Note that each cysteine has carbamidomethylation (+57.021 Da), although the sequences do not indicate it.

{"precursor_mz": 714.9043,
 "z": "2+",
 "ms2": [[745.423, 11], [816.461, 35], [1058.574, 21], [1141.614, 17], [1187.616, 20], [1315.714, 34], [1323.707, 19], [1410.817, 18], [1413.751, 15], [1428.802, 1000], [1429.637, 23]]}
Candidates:
- LKEELAQK[hydroxyisobutyryl]DIR: low, 40%
Precursor neutral mass: 1427.794 Da
Assignments:
745.42	y5
816.46	y6
1058.57	y8
1141.61	b9
1187.62	y9
1315.71	y10
1428.80	p

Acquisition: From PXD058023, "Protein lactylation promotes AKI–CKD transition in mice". The sample was sourced from Mus musculus. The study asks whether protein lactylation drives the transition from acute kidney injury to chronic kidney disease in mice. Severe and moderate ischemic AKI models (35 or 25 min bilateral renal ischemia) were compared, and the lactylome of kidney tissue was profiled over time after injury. Experimental condition: material: kidney. Protein digestion was performed with trypsin. The instrument in this experiment was timsTOF Pro. Note that fragments of known charge are reported as if singly charged.